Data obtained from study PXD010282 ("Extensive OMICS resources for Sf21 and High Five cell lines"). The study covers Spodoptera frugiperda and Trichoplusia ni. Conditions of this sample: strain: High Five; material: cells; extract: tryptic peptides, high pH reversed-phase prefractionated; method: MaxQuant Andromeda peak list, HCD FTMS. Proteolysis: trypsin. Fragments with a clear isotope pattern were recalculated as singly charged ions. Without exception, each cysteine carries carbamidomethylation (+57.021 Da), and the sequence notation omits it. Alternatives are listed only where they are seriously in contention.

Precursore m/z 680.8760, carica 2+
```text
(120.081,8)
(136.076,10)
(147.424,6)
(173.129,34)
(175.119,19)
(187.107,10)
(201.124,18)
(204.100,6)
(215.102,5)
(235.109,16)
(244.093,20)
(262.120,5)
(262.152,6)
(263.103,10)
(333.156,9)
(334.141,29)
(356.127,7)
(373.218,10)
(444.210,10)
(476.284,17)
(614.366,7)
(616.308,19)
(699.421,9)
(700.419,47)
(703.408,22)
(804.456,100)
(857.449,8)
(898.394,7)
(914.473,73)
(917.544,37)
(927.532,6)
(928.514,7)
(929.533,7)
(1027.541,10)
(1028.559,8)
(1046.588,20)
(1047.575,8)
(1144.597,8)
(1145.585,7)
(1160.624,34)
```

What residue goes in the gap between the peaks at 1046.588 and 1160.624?
Observed difference: 114.036. Matching residue: asparagine (N). Residue mass: 114.043.

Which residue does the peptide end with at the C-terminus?
R, arginine.

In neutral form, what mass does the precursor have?
Mass (neutral) 1359.737 Da, computed as (m/z − 1.00728) × 2.

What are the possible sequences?
1) SLNELTNITLSR, probability 99%

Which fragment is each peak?
a2 173.129
y1 175.119
b2 201.124
int(NE) 244.093
y2 262.152
b4 444.210
y4 476.284
y6 703.408
y7 804.456
y8 917.544
y9 1046.588
y10 1160.624

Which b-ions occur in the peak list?
b2 and b4.

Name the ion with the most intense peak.
Peak at m/z 804.456, assigned y7: the last 7 residues (TNITLSR), charge 1+.

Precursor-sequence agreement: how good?
The m/z calculates to 680.8752, so the error is +1.2 ppm.